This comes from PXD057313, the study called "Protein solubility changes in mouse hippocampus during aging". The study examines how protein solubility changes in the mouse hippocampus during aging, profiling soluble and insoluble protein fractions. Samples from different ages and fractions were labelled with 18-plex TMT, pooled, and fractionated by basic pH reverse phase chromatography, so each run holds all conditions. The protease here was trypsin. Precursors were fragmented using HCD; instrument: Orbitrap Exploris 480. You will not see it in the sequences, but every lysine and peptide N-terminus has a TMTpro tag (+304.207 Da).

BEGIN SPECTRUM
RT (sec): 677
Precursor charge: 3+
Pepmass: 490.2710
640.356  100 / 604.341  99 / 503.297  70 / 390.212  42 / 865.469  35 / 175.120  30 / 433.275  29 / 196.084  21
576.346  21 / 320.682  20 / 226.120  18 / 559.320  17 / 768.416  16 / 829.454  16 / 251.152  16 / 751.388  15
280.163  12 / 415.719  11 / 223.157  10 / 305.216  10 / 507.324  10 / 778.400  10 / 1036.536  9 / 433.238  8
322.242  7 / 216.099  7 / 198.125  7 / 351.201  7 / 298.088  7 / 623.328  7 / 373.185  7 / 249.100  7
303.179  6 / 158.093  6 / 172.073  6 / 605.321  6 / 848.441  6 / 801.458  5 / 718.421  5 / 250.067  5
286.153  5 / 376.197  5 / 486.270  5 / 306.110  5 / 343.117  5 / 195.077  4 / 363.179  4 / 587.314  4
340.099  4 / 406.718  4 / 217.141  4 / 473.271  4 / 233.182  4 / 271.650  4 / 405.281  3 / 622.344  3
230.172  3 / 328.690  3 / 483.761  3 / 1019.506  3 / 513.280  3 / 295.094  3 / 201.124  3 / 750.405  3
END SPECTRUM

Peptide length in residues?
The peptide is 10 residues long.

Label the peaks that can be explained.
y1-NH3 at 158.09; GN internal at 172.07; y1 at 175.12; PQ-CO internal at 198.13; LS internal at 201.12; SQ internal at 216.10; HL-CO internal at 223.16; PQ internal at 226.12; HL internal at 251.15; y2-NH3 at 286.15; y2 at 303.18; cleaved tag at 305.22; y5^2+ at 320.68; PQH internal at 363.18; y3-NH3 at 373.19; y6-NH3^2+ at 376.20; y3 at 390.21; a1 at 405.28; y7^2+ at 433.24; b1 at 433.28; b2-NH3 at 473.27; b6^2+ at 483.76; y4-NH3 at 486.27; y4 at 503.30; a3 at 576.35; b3-NH3 at 587.31; b3 at 604.34; y5-H2O at 622.34; y5-NH3 at 623.33; y5 at 640.36; y6-H2O at 750.41; y6-NH3 at 751.39; y6 at 768.42; a5 at 801.46; b5 at 829.45; y7-NH3 at 848.44; y7 at 865.47; y9-NH3 at 1019.51; y9 at 1036.54

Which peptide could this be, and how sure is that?
QGNPQHLSQR
P(correct): 99%